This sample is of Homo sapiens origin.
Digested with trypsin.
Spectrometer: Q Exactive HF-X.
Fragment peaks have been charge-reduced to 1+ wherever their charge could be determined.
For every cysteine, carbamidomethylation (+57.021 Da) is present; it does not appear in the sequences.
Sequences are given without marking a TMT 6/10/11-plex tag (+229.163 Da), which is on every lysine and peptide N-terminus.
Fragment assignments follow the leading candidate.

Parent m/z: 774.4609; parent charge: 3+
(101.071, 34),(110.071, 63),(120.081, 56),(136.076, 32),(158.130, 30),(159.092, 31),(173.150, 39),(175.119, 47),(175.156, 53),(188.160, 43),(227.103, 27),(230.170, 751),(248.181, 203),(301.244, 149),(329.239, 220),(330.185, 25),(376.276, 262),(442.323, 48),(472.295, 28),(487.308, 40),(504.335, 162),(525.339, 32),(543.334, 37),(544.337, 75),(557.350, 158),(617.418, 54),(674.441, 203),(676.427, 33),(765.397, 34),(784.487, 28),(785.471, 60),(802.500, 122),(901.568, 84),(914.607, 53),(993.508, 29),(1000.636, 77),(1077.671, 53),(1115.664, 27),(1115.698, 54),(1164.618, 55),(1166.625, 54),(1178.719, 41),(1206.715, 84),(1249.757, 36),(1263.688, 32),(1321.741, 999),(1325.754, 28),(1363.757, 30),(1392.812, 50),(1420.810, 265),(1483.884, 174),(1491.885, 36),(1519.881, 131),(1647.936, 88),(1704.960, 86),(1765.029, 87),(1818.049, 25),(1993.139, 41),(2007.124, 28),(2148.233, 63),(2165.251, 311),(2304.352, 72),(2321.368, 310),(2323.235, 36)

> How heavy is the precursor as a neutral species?
The m/z less the proton mass (1.00728), all multiplied by 3, is 2320.361 Da.

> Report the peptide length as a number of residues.
Residue count: 14.

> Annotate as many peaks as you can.
376.276 y1 | 504.335 y2 | 617.418 y3 | 674.441 y4 | 802.500 y5 | 901.568 y6 | 1000.636 y7 | 1115.664 y8 | 1765.029 y11 | 1993.139 y13 | 329.239 b1 | 442.323 b2 | 557.350 b3 | 914.607 b4 | 1077.671 b5 | 1206.715 b6 | 1321.741 b7 | 1420.810 b8 | 1519.881 b9 | 1647.936 b10 | 1704.960 b11 | 1818.049 b12 | 487.308 y2-17 | 785.471 y5-17 | 301.244 a1 | 1178.719 a6 | 1392.812 a8 | 1491.885 a9 | 2321.368 precursor | 765.397 int. DKYE | 101.071 Imm-Q | 136.076 Imm-Y | 230.170 whole tag

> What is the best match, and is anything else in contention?
1) VLDKYEDVVQGLQK | 99%